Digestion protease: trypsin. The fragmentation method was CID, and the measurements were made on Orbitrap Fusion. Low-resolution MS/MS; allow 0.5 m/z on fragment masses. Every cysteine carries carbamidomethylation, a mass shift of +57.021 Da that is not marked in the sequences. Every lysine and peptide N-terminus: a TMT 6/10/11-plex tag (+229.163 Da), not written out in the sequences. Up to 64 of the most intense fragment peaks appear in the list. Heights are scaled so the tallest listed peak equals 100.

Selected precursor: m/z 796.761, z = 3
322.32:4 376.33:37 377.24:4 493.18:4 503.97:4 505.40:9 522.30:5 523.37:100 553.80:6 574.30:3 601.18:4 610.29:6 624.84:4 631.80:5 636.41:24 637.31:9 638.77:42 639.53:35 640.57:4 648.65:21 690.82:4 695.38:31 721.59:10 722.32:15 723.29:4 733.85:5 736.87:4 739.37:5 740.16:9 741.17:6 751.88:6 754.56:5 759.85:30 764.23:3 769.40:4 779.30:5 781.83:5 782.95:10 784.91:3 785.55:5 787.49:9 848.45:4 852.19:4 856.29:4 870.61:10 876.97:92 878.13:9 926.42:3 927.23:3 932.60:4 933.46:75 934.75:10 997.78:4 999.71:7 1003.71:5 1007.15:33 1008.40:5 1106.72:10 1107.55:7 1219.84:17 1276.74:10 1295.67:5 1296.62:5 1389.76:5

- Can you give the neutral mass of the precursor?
  It is 2387.261 Da, since (m/z − 1.00728) × 3 gives that value.

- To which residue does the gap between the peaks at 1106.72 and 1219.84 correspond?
  Gap 113.12: leucine or isoleucine (L/I), residue mass 113.08.

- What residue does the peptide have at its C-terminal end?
  Lysine, symbol K.

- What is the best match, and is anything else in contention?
  WGGFGDEGALGIEAYLFK (secure, 99%)

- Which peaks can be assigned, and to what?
  523.37 y2 | 876.97 b15^2+ | 933.46 b16^2+ | 638.77 b11^2+ | 376.33 y1 | 1007.15 b17^2+ | 695.38 b12^2+ | 759.85 b13^2+ | 636.41 y3 | 1219.84 b10 | 870.61 y5 | 1106.72 b9 | 1276.74 b11 | 637.31 y3 iso1 | 505.40 y2-H2O | 999.71 y6 | 1107.55 b9 iso1 | 553.80 b9^2+ | 1389.76 b12 | 377.24 y1 iso1

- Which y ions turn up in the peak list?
  y1, y2, y3, y5 and y6.